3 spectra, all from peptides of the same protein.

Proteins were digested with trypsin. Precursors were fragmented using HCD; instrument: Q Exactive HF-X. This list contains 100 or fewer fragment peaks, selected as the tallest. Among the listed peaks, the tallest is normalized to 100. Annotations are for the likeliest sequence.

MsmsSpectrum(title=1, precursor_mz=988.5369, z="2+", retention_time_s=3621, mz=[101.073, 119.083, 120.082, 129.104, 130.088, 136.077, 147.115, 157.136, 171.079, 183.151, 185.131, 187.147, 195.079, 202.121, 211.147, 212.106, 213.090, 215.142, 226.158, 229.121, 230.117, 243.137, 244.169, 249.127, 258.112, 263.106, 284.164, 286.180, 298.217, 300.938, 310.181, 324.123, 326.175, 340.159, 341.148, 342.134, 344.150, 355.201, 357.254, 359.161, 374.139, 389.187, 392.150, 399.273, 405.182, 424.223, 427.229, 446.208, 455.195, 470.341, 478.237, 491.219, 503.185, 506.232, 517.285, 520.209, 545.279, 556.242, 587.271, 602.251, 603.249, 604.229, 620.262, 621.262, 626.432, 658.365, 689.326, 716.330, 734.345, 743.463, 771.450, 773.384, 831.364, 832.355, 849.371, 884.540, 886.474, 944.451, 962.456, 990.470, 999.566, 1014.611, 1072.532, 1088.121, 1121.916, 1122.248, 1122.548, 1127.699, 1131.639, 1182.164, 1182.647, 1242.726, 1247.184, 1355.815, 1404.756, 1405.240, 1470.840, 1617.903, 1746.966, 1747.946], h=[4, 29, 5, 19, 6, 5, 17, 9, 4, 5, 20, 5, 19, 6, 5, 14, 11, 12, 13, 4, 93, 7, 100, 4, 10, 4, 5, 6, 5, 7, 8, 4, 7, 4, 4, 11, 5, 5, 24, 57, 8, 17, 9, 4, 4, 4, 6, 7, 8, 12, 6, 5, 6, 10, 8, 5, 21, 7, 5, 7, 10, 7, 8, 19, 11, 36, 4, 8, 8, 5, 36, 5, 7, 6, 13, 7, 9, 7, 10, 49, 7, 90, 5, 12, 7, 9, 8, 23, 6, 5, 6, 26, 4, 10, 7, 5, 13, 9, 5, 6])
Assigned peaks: 147.115: y1 | 244.169: y2 | 357.254: y3 | 470.341: y4 | 626.432: y6 | 1014.611: y9 | 1127.699: y10 | 1242.726: y11 | 1355.815: y12 | 1470.840: y13 | 1617.903: y14 | 1746.966: y15 | 230.117: b2 | 359.161: b3 | 506.232: b4 | 621.262: b5 | 734.345: b6 | 849.371: b7 | 962.456: b8 | 129.104: y1-H2O | 130.088: y1-NH3 | 226.158: y2-H2O | 212.106: b2-H2O | 213.090: b2-NH3 | 341.148: b3-H2O | 342.134: b3-NH3 | 603.249: b5-H2O | 604.229: b5-NH3 | 716.330: b6-H2O | 831.364: b7-H2O | 944.451: b8-H2O | 202.121: a2 | 478.237: a4 | 183.151: internal LP-CO | 211.147: internal LP | 229.121: internal DL | 258.112: internal QE | 263.106: internal FD | 326.175: internal DLP | 344.150: internal DLD | 374.139: internal EFD-H2O | 389.187: internal PYQ | 392.150: internal EFD | 405.182: internal QEF | 446.208: internal PYQG | 491.219: internal FDLD | 520.209: internal QEFD | 545.279: internal PYQGV | 658.365: internal PYQGVI | 101.073: imm(Q) | 120.082: imm(F) | 136.077: imm(Y)
What it could be:
  TQEFDLDLPYQGVIIPK (very high, 99%)

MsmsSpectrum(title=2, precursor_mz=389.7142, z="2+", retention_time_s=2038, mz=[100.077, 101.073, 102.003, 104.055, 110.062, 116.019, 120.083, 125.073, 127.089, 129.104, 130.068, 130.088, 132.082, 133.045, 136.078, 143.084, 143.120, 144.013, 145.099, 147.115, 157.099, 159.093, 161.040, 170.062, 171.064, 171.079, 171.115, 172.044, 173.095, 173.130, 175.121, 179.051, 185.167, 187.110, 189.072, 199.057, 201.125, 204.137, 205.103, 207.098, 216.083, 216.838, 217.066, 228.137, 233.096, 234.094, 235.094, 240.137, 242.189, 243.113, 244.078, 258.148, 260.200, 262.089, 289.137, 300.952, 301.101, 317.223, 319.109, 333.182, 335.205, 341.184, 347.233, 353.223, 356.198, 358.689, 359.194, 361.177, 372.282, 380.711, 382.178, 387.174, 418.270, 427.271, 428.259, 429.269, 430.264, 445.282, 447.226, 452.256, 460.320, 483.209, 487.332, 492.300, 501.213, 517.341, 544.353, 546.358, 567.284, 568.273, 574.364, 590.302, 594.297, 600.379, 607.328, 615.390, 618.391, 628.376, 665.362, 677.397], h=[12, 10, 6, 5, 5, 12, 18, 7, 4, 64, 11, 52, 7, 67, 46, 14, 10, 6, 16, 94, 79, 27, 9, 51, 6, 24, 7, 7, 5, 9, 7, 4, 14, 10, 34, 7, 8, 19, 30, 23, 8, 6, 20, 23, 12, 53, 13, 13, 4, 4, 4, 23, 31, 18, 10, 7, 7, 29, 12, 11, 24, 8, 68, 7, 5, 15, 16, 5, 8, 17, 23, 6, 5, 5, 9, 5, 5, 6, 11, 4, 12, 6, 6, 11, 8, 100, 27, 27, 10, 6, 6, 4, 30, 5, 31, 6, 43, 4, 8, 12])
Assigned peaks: 147.115: y1 | 260.200: y2 | 347.233: y3 | 460.320: y4 | 517.341: y5 | 618.391: y6 | 262.089: b2 | 319.109: b3 | 129.104: y1-H2O | 130.088: y1-NH3 | 242.189: y2-H2O | 600.379: y6-H2O | 244.078: b2-H2O | 301.101: b3-H2O | 133.045: a1 | 234.094: a2 | 380.711: prec-H2O++ | 240.137: internal GIS-H2O | 258.148: internal GIS
What it could be:
  C[Carbamidomethyl]TGISLK (very high, 99%)

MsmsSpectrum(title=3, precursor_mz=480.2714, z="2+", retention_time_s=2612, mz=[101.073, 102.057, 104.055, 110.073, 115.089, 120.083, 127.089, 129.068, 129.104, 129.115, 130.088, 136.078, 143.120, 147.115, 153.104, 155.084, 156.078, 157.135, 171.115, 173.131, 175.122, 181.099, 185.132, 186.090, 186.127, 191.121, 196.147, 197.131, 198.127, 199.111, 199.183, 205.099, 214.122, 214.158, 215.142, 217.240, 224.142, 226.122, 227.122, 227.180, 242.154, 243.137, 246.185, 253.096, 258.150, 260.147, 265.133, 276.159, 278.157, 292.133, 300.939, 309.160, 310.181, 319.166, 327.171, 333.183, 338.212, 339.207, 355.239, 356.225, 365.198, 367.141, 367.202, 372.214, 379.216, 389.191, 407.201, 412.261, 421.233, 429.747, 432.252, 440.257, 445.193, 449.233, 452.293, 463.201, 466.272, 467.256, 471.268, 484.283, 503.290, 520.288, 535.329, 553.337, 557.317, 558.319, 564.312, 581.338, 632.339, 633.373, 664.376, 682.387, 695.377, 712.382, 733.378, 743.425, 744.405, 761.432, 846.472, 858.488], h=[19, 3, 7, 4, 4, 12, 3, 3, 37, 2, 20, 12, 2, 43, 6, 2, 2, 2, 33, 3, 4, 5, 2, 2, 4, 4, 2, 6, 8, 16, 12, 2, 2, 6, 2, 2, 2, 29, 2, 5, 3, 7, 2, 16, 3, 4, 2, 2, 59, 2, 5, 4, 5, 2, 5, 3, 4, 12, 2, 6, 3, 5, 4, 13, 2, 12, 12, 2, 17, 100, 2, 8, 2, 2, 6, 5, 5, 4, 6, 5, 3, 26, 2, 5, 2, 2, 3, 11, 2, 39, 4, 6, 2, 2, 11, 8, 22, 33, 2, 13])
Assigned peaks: 147.115: y1 | 278.157: y2 | 407.201: y3 | 520.288: y4 | 633.373: y5 | 761.432: y6 | 858.488: y7 | 429.747: y7++ | 199.111: b2 | 327.171: b3 | 440.257: b4 | 553.337: b5 | 682.387: b6 | 129.104: y1-H2O | 130.088: y1-NH3 | 260.147: y2-H2O | 389.191: y3-H2O | 743.425: y6-H2O | 744.405: y6-NH3 | 372.214: y6-H2O++ | 421.233: y7-NH3++ | 181.099: b2-H2O | 309.160: b3-H2O | 535.329: b5-H2O | 664.376: b6-H2O | 171.115: a2 | 412.261: a4 | 471.268: prec-H2O++ | 198.127: internal PQ-CO | 199.183: internal IL-CO | 214.158: internal QI-CO | 215.142: internal LE-CO | 226.122: internal PQ | 227.180: internal IL | 242.154: internal QI | 243.137: internal LE | 338.212: internal ILE-H2O | 339.207: internal PQI | 355.239: internal QIL | 356.225: internal ILE | 452.293: internal PQIL | 484.283: internal QILE | 581.338: internal PQILE | 712.382: internal PQILEM | 101.073: imm(Q) | 102.057: imm(E) | 104.055: imm(M)
What it could be:
  TPQILEMK (very high, 99%)

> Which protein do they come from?
Choloylglycine hydrolase family protein (RAK27_09090, A0AAW9K201, Carnobacterium maltaromaticum).

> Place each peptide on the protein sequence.
CTGISLK (2-8), TQEFDLDLPYQGVIIPK (19-35), TPQILEMK (318-325).

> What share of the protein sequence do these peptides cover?
Out of 329 residues, 32; that is 10%.